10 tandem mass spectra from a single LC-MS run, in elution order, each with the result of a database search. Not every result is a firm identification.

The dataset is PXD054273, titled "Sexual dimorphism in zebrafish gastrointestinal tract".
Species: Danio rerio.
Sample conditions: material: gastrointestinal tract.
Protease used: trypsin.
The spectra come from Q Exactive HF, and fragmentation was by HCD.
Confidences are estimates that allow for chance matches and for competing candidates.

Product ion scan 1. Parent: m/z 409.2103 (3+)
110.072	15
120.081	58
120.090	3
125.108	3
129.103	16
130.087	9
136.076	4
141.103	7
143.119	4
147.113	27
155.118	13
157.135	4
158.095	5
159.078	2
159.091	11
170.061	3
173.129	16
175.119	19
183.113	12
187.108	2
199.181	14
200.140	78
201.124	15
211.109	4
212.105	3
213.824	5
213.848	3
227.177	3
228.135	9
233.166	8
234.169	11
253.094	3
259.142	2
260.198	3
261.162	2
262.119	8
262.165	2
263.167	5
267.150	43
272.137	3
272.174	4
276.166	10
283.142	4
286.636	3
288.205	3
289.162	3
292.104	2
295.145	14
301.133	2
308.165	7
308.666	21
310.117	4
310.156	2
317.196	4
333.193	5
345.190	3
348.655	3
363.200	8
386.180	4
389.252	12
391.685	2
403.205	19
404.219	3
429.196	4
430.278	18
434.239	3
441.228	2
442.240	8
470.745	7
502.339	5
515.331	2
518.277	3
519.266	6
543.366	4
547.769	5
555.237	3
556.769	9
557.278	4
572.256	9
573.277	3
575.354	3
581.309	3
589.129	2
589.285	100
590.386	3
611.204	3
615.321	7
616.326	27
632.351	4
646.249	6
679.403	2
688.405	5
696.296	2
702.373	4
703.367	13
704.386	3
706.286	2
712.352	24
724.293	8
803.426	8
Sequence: LGDHN(deam)GELLTR
Posterior probability: 90%
Assigned peaks: {"precursor-H2O^3": 403.205, "y(1)": 175.119, "imm(H)": 110.072, "y(3)": 389.252, "y(2)": 276.166, "y(10)^2": 556.769, "y(7)": 803.426, "b(7)": 724.293, "y(8)^2": 470.745, "y(4)": 502.339, "y(6)": 688.405, "y(10)-H2O^2": 547.769, "y(1)-NH3": 158.095, "a(2)": 143.119, "b(4)^2": 212.105, "b(7)-H2O": 706.286, "a(7)": 696.296, "y(2)-NH3": 259.142}

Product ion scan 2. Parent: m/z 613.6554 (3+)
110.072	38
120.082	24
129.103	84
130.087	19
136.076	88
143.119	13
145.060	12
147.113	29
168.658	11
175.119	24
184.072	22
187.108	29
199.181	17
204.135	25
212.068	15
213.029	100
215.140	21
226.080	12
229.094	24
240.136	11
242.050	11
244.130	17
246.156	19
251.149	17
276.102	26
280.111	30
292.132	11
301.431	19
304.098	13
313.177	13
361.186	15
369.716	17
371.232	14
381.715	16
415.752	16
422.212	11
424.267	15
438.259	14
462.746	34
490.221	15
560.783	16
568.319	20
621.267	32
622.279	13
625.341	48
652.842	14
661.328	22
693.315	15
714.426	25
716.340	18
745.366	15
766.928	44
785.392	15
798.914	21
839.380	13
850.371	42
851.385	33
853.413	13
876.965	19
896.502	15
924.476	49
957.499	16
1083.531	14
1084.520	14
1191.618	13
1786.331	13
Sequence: SGVYQHLTGSALGGH(cam)AVK
Posterior probability: 35%
Assigned peaks: {"imm(Y)": 136.076, "y(1)-H2O": 129.103, "y(6)": 625.341, "imm(H)": 110.072, "y(1)": 147.113, "y(5)": 568.319, "y(1)-NH3": 130.087, "y(7)^2": 369.716, "b(3)": 244.130, "b(7)": 785.392, "y(9)": 896.502, "b(11)-H2O": 1083.531, "y(6)^2": 313.177, "b(2)": 145.060, "internal-LGGH(cam)": 422.212}

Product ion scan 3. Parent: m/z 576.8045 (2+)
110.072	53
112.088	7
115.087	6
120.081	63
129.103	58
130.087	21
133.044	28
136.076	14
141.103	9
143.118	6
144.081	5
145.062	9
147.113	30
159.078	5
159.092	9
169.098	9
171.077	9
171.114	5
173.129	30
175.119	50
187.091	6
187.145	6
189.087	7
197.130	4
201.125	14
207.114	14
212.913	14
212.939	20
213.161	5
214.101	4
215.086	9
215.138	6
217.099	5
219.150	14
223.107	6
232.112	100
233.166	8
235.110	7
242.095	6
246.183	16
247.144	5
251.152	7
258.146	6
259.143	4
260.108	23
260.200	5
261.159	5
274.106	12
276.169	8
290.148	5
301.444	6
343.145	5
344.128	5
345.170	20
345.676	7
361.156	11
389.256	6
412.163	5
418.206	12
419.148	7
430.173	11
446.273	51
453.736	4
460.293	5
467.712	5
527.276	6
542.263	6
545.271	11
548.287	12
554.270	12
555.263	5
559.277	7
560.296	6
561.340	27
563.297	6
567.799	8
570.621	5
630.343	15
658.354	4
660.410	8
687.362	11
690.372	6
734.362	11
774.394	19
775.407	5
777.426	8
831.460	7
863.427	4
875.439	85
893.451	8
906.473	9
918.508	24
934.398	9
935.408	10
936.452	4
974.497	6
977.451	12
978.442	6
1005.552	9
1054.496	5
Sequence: FSSGNVTALTR
Posterior probability: 99%
Assigned peaks: {"imm(F)": 120.081, "y(1)": 175.119, "y(5)": 561.340, "y(9)": 918.508, "a(2)": 207.114, "b(4)-H2O": 361.156, "y(10)": 1005.552, "y(2)": 276.169, "precursor-H2O^2": 567.799, "y(6)": 660.410, "b(2)": 235.110, "imm(R-NH3)": 112.088, "y(3)": 389.256, "b(2)-H2O": 217.099, "y(4)": 460.293, "y(2)-NH3": 259.143}

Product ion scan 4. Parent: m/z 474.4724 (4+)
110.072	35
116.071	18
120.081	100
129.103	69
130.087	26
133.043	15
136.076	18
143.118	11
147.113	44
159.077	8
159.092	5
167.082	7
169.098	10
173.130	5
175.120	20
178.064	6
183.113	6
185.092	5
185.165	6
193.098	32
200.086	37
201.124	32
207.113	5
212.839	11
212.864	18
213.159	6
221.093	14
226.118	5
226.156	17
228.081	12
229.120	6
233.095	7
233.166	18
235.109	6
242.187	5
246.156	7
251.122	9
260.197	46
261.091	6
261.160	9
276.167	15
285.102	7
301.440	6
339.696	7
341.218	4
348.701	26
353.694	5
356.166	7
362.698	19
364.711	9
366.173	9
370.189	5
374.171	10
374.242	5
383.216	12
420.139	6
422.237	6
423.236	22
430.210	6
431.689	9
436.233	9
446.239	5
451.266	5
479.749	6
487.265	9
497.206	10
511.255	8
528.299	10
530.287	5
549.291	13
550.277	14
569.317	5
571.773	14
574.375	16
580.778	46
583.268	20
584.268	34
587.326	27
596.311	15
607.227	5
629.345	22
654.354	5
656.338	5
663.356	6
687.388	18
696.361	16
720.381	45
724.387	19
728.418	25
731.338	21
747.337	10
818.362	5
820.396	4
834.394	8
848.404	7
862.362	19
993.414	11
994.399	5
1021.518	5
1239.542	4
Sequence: TGSNKPAVFMDC(cam)GFHAR
Posterior probability: 95%
Assigned peaks: {"imm(F)": 120.081, "imm(H)": 110.072, "y(1)": 175.120, "y(7)": 862.362, "imm(C(cam))": 133.043, "y(3)": 383.216, "y(8)": 993.414, "y(6)^2": 374.171, "y(8)^2": 497.206, "y(6)": 747.337, "y(7)^2": 431.689, "b(2)": 159.077, "y(2)": 246.156, "y(4)": 530.287, "b(7)": 656.338, "y(10)": 1239.542}

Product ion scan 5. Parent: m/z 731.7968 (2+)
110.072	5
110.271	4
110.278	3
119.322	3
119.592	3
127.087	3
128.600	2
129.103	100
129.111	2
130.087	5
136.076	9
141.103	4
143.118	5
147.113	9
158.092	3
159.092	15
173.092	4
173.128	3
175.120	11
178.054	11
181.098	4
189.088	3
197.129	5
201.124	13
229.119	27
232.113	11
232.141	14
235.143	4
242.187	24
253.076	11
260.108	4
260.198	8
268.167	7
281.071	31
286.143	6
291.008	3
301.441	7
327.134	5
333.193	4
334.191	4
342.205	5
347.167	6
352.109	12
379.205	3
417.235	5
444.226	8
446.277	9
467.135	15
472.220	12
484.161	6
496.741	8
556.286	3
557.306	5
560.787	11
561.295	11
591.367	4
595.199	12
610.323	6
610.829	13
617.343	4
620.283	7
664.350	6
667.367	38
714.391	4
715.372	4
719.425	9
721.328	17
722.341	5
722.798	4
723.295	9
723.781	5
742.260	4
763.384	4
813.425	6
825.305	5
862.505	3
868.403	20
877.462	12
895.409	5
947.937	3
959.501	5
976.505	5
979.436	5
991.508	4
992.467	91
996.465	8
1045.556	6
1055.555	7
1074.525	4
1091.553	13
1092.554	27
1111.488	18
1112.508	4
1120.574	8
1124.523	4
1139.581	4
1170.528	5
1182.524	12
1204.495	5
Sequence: C(pyrocam)HADQFTC(cam)LDGR
Posterior probability: 75%
Assigned peaks: {"b(2)": 281.071, "y(7)": 868.403, "y(9)": 1111.488, "y(6)": 721.328, "b(4)": 467.135, "y(2)": 232.141, "b(5)": 595.199, "b(3)": 352.109, "y(10)": 1182.524, "a(2)": 253.076, "y(1)": 175.120, "y(8)": 996.465, "y(5)": 620.283, "internal-LDG": 286.143, "y(3)": 347.167, "b(7)-H2O": 825.305, "y(8)-NH3": 979.436, "imm(H)": 110.072, "b(6)": 742.260, "precursor-H2O^2": 722.798, "y(1)-NH3": 158.092}

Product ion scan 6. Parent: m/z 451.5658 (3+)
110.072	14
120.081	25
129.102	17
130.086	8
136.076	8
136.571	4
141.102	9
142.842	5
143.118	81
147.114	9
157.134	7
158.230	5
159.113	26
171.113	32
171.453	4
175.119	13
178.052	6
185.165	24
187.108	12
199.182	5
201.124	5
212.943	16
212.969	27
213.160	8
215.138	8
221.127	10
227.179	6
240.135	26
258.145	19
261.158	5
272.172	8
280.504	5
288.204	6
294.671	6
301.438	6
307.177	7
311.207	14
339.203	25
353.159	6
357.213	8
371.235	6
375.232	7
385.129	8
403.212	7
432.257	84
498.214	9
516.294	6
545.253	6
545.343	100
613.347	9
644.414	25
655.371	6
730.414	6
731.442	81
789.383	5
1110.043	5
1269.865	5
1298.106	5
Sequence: C(cam)SHLLEPLMPR
Posterior probability: 90%
Assigned peaks: {"imm(H)": 110.072, "y(1)": 175.119, "y(5)": 613.347, "b(4)": 498.214, "y(2)": 272.172, "b(3)": 385.129, "y(3)": 403.212, "y(5)^2": 307.177, "y(4)": 516.294}

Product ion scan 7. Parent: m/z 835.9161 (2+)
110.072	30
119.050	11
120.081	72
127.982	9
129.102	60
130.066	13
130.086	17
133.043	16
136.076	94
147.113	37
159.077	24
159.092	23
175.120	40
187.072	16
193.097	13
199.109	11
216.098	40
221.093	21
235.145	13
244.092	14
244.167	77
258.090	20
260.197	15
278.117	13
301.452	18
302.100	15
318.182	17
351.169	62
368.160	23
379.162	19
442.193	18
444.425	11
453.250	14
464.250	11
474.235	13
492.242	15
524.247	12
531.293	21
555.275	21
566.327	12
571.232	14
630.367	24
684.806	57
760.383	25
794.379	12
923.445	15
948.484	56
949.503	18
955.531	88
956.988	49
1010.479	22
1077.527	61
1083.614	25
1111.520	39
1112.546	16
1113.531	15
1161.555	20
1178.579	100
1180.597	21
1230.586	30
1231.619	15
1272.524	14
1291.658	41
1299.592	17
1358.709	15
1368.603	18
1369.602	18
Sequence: TGGYLTENGFVNLER as its M+1 isotope
Posterior probability: 99%
Assigned peaks: {"y(10)": 1178.579, "imm(Y)": 136.076, "imm(F)": 120.081, "a(4)": 351.169, "y(9)": 1077.527, "y(8)": 948.484, "y(11)": 1291.658, "y(1)": 175.120, "b(3)": 216.098, "y(5)": 630.367, "b(2)": 159.077, "y(4)": 531.293, "y(10)-NH3": 1161.555, "b(4)": 379.162, "b(5)": 492.242, "b(5)-H2O": 474.235, "internal-GGY": 278.117, "a(5)": 464.250}

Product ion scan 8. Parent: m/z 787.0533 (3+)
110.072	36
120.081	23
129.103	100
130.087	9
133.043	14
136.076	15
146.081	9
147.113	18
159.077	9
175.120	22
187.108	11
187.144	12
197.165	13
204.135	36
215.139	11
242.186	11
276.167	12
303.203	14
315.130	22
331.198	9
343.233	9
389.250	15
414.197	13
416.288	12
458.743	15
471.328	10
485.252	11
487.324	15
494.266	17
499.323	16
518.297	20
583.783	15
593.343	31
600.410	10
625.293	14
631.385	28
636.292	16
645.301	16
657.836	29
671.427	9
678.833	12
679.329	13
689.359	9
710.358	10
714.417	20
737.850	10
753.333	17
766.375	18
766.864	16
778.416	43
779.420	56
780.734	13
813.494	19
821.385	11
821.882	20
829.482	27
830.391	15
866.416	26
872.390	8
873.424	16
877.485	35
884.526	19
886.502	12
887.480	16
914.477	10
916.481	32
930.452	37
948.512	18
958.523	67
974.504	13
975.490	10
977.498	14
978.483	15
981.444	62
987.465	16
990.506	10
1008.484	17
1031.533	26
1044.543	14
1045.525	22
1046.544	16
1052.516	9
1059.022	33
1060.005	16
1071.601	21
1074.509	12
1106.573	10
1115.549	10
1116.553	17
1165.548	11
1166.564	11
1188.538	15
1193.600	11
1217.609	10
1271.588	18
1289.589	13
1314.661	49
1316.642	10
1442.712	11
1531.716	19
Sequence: DSWVHGAIDPSSGTAVM(ox)LEITR as its M+1 isotope
Posterior probability: 99%
Assigned peaks: {"b(9)": 981.444, "y(6) isotope": 779.420, "y(6)": 778.416, "imm(H)": 110.072, "y(7)": 877.485, "y(5)": 631.385, "b(8)": 866.416, "y(1)": 175.120, "y(6)-CH4SO": 714.417, "y(4)": 518.297, "y(8)-CH4SO": 884.526, "y(8)": 948.512, "b(7)": 753.333, "y(3)": 389.250, "y(2)": 276.167, "b(11)": 1165.548, "y(13)^2": 689.359}

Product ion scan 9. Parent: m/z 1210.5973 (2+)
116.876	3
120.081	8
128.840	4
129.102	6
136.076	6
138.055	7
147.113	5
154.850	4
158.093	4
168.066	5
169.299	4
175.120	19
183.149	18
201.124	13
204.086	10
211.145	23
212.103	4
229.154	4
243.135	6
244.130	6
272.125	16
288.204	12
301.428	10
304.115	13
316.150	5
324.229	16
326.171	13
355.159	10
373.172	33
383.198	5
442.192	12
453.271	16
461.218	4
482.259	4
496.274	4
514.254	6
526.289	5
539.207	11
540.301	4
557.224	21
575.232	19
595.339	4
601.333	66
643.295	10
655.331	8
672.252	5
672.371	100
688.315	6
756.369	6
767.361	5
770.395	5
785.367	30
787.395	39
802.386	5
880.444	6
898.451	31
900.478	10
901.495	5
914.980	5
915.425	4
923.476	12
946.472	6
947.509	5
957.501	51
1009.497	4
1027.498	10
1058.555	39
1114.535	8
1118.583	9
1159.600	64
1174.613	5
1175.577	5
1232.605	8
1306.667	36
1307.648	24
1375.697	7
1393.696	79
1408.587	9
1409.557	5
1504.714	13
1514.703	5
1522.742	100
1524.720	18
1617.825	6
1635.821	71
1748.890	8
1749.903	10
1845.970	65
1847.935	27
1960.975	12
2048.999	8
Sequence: GDVTSDPIIESFTTGLDAPSELR
Posterior probability: 75%
Assigned peaks: {"y(14)": 1522.742, "y(6)": 672.371, "y(13)": 1393.696, "y(15)": 1635.821, "y(5)": 601.333, "y(17)": 1845.970, "y(11)": 1159.600, "y(9)": 957.501, "y(7)": 787.395, "y(10)": 1058.555, "y(12)": 1306.667, "b(4)": 373.172, "b(9)": 898.451, "b(8)": 785.367, "internal-PI": 211.145, "b(6)-H2O": 557.224, "b(6)": 575.232, "y(1)": 175.120, "internal-PI-CO": 183.149, "b(3)": 272.125, "internal-PIIE": 453.271, "internal-PII": 324.229, "internal-DPI": 326.171, "internal-VT": 201.124, "internal-TSD": 304.115, "y(14)-H2O": 1504.714, "y(2)": 288.204, "y(17)^2": 923.476, "y(18)": 1960.975, "b(5)-H2O": 442.192, "b(10)": 1027.498, "b(4)-H2O": 355.159, "y(16) isotope": 1749.903, "y(8)": 900.478, "imm(F)": 120.081, "y(16)": 1748.890, "b(11)": 1114.535, "y(13)-H2O": 1375.697, "internal-IE": 243.135, "y(15)-H2O": 1617.825, "b(9)-H2O": 880.444, "a(3)": 244.130, "internal-DVT": 316.150, "b(8)-H2O": 767.361, "y(17)-NH3^2": 914.980, "b(10)-H2O": 1009.497, "internal-PIIES": 540.301, "y(1)-NH3": 158.093}

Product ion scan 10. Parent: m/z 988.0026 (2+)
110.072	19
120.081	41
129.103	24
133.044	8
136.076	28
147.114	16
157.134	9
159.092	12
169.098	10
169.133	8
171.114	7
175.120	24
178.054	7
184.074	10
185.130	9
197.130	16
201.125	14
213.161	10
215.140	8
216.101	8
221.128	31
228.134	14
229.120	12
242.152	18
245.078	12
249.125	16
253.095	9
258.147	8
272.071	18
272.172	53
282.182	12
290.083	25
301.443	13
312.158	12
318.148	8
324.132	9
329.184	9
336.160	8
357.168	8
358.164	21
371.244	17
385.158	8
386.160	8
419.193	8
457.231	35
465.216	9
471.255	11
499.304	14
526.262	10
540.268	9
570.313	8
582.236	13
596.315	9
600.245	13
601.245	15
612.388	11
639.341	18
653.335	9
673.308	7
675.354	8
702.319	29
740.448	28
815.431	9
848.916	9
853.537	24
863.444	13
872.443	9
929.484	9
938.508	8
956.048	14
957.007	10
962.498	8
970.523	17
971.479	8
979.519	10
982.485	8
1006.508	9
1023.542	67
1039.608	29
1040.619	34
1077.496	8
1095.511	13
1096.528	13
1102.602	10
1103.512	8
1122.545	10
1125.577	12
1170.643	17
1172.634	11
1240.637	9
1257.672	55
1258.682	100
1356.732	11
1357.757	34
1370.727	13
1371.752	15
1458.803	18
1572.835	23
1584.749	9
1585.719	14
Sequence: EC(cam)LNTVSMWIQLQVPR as its M+1 isotope
Posterior probability: 98%
Assigned peaks: {"y(10) isotope": 1258.682, "y(10)": 1257.672, "y(2)": 272.172, "y(8) isotope": 1040.619, "y(8)": 1039.608, "y(6)": 740.448, "b(2)": 290.083, "y(1)": 175.120, "y(7)": 853.537, "b(2)-H2O": 272.071, "y(9)": 1170.643, "y(3)": 371.244, "b(5)-NH3": 601.245, "y(4)": 499.304, "b(5)-H2O": 600.245, "imm(W)": 159.092, "y(5)": 612.388, "y(11)": 1356.732, "internal-LNT": 329.184, "y(10)-NH3": 1240.637, "internal-VSM": 318.148, "imm(C(cam))": 133.044, "b(3)-H2O": 385.158}